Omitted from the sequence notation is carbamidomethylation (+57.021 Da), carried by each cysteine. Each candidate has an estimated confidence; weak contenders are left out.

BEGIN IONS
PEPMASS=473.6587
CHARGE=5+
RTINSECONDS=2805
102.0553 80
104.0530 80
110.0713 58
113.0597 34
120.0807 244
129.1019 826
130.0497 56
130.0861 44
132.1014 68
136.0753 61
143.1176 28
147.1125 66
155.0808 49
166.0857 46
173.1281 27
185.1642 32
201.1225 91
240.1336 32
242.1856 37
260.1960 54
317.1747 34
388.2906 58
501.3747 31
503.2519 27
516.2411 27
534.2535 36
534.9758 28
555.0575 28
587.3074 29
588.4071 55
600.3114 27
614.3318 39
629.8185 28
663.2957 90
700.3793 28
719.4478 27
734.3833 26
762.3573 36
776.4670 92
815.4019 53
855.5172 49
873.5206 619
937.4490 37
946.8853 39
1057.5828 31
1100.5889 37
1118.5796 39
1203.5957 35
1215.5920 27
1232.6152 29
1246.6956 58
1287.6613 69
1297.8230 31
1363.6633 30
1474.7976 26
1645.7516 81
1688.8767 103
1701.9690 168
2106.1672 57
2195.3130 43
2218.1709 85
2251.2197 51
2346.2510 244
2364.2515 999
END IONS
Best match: [Acetyl]-SEKFEVKDLNMKPGMSLKIK (prob. 99%)
Theoretical neutral mass: 2363.2593 Da
Error: -0.9 ppm
Explained intensity: 76%
Backbone bonds with an ion: 18 of 19
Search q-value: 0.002
Protein match: Galectin-2 (Lgals2, Q9CQW5)
Protein positions: 2-21
Measured neutral mass: 2363.257 Da
Order not fixed by the main ion series: K3-F4
Fragment assignments: 102.06 a1; 104.05 imm(M); 120.08 imm(F); 129.10 y1-H2O; 130.05 b1; 130.09 y1-NH3; 147.11 y1; 155.08 internal PG; 173.13 internal SL-CO; 201.12 internal SL; 242.19 y2-H2O; 260.20 y2; 388.29 y3; 501.37 y4; 503.25 b8 2+; 516.24 b4-H2O; 534.25 b4; 534.98 y14 3+; 588.41 y5; 614.33 internal PGMSLK; 663.30 b5; 719.45 y6; 762.36 b6; 776.47 y7; 855.52 y8-H2O; 873.52 y8; 1100.59 b19-H2O 2+; 1118.58 b9; 1215.59 b10-NH3; 1232.62 b10; 1246.70 y11; 1363.66 b11; 1474.80 y13; 1701.97 y15; 2106.17 y18; 2218.17 b19; 2364.25 prec

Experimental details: This one is from Mus musculus. Conditions of this sample: extract: 80% acetonitrile supernatant, HLB solid phase extraction, reduced and alkylated peptides. The analysis was done without digesting the sample with a protease. For these measurements the instrument was Q Exactive.